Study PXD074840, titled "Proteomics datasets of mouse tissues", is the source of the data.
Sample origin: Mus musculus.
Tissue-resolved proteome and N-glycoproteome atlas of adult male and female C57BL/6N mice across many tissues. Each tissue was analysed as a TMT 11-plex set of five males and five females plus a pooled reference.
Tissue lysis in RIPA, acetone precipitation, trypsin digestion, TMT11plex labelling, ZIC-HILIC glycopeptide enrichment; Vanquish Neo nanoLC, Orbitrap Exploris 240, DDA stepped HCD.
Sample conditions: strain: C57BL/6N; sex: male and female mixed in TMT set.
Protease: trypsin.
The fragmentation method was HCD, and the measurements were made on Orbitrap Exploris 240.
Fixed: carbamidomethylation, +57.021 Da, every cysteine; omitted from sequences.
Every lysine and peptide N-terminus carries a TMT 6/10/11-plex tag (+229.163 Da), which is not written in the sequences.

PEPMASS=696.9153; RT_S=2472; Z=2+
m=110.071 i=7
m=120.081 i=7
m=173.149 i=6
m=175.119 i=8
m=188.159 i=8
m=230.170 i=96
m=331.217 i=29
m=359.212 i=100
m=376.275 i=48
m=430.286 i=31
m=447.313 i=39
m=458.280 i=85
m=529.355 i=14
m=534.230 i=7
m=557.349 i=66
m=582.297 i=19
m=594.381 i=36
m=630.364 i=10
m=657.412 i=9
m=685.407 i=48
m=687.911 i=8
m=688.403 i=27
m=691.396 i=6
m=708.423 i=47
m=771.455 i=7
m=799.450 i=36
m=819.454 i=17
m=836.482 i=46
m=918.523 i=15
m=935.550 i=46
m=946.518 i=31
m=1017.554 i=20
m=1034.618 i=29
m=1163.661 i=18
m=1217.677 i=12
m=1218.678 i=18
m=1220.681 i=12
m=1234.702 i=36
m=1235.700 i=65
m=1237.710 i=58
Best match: EVVQNFAK [99%]
Molecular formula: C58[13C]8H107N13[15N]2O17; Precursor error: -1.3 ppm; Explained intensity: 77%; Bonds covered: 7 of 7; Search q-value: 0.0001; From protein: Coactosin-like protein (Cotl1, Q9CQI6); Measured neutral mass: 1391.816 Da; Order not shown by the fragments: none
Peak identities: b1 359.212, whole tag 230.170, b2 458.280, b3 557.349, y1 376.275, b4 685.407, y4 708.423, y5 836.482, y6 935.550, y2 447.313, b5 799.450, y3 594.381, a2 430.286, b6 946.518, a1 331.217, y7 1034.618, parent-NH3²⁺ 688.403, b7 1017.554, y5-NH3 819.454, y6-NH3 918.523, a3 529.355, a4 657.412, parent-H2O²⁺ 687.911, a5 771.455, imm. F 120.081, y4-NH3 691.396